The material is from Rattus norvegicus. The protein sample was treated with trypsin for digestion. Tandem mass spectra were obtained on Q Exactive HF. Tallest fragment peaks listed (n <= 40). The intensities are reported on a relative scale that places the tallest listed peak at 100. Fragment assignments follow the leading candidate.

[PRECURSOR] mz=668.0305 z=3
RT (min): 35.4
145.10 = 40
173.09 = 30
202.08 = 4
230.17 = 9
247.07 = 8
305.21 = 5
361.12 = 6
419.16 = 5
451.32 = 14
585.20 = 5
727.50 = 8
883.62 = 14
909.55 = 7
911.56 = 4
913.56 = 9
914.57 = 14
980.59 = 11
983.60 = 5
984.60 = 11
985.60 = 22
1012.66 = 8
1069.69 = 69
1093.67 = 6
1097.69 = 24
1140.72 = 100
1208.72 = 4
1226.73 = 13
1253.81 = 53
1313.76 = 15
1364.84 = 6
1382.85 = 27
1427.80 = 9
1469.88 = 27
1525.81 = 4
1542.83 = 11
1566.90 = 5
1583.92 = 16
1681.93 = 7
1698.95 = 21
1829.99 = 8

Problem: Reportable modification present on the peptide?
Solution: Yes, the peptide is modified: a TMTpro tag on K12 and a TMTpro tag on K13.

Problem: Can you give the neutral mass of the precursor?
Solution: 2001.070 Da. Working: subtract the proton mass 1.00728 from the m/z, then multiply by 3.

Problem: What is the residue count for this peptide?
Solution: Its length is 13 residues.

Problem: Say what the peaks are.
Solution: y1 (451.32) | y2 (883.62) | y3 (1012.66) | y4 (1069.69) | y5 (1140.72) | y6 (1253.81) | y7 (1382.85) | y8 (1469.88) | y9 (1583.92) | y10 (1698.95) | y11 (1829.99) | b2 (173.09) | b4 (419.16) | y7-H2O (1364.84) | y9-NH3 (1566.90) | y10-NH3 (1681.93) | a2 (145.10) | int. NS (202.08) | int. MD (247.07) | int. MDN (361.12) | intact tag (305.21)

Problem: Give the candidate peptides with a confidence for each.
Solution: TAMDNSEIAGEK(tmtpro)K(tmtpro)
ID confidence: 99%

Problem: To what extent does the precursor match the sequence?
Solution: Expected m/z 668.0305; deviation -0.1 ppm.

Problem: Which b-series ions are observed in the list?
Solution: b2 and b4.

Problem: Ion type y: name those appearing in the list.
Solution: y1, y2, y3, y4, y5, y6, y7, y8, y9, y10 and y11.